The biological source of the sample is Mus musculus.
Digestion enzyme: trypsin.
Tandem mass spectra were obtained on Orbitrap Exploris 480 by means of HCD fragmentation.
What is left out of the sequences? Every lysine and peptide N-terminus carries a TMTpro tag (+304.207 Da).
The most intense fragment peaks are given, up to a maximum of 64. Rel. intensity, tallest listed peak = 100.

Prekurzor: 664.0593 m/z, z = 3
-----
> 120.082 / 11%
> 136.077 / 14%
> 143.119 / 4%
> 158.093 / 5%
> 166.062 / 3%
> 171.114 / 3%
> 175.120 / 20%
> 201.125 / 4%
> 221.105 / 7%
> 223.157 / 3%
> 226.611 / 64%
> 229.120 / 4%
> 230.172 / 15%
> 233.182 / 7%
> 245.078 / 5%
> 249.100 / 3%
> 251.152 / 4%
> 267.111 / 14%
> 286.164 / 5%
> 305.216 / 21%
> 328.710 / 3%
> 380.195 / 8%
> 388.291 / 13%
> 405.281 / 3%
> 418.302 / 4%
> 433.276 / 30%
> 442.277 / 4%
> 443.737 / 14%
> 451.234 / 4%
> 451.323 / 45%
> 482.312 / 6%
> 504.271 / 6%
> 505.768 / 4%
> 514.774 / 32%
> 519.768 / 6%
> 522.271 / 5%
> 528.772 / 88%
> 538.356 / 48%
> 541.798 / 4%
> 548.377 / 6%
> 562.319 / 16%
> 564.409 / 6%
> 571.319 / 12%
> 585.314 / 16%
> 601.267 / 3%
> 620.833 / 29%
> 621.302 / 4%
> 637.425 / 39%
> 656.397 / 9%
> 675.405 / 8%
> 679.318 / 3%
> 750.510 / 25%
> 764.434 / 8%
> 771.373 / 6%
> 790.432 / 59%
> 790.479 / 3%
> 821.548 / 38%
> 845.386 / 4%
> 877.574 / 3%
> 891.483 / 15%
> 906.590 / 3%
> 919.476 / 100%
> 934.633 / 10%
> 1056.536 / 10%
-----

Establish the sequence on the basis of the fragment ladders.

Precursor (3+) at m/z 664.0593: neutral mass 1989.156 Da.

The y ladder begins at 19.018 (water plus a proton) and is read from the C-terminus:
y1 451.323: +432.305 = K(+304.21)
y2 538.356: +87.033 = S
y3 637.425: +99.069 = V
y4 750.510: +113.085 = L/I
y5 821.548: +71.038 = A
y6 934.633: +113.085 = L/I
MH+ - last y ion: 1055.53 = residues left unassigned

b ions in order from the N-terminus, measured from a proton (1.007):
b1 433.276: +432.269 = Q with the terminal +304.21
b2 562.319: +129.043 = E
b3 675.405: +113.086 = L/I
b4 790.432: +115.027 = D
b5 919.476: +129.044 = E
b6 1056.536: +137.060 = H

It matches QELDEHIAIVSK, which is 1989.139 Da by calculation. Caveat: nothing in these steps tells L from I.

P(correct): 0.99
What each peak is:
- b5, 919.476
- b6++, 528.772
- b4, 790.432
- y2, 538.356
- y1, 451.323
- y3, 637.425
- y5, 821.548
- b1, 433.276
- b8++, 620.833
- y4, 750.510
- cleaved tag, 305.216
- b2, 562.319
- b7++, 585.314
- a5, 891.483
- int(EH), 267.111
- b6, 1056.536
- y6, 934.633
- int(EHI), 380.195
- b3, 675.405
- b6-H2O++, 519.768
- int(DE), 245.078
- int(HI), 251.152
- int(EHIA), 451.234
- int(LD-CO), 201.125
- int(LD), 229.120
- int(EH-H2O), 249.100
- a1, 405.281
- int(HI-CO), 223.157